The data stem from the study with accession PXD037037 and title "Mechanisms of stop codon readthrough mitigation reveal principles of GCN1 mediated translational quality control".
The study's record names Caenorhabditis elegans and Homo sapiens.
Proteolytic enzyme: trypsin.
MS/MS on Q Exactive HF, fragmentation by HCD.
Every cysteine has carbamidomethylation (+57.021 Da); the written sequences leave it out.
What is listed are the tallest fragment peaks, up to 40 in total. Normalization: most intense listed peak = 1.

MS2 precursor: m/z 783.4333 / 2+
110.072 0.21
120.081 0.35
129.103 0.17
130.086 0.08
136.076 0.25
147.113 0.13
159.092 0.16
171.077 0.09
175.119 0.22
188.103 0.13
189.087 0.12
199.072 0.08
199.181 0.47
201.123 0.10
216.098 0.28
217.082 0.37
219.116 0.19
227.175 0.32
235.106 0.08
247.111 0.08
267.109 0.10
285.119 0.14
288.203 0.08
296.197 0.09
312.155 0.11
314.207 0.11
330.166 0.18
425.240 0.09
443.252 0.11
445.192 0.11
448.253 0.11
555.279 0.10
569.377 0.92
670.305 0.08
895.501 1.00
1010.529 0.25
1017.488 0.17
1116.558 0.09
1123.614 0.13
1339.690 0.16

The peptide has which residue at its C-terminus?
Arginine, i.e. R.

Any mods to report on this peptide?
Negative.

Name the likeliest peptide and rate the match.
LLSELDPNDPLALR - very high, 99%

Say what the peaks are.
175.119  y1
288.203  y2
569.377  y5
895.501  y8
448.253  y8^2
1010.529  y9
1123.614  y10
1339.690  y12
227.175  b2
314.207  b3
443.252  b4
296.197  b3-H2O
425.240  b4-H2O
199.181  a2
189.087  internal-SE-CO
199.072  internal-SE-H2O
201.123  internal-LS
217.082  internal-SE
312.155  internal-LSE-H2O
330.166  internal-LSE
445.192  internal-SELD
Probable co-eluting peptide: NTSFVSFLDYSSAK/2 at m/z 783.38, with y1 147.113, b2 216.098, y5 555.279, y6 670.305, y9 1017.488, y10 1116.558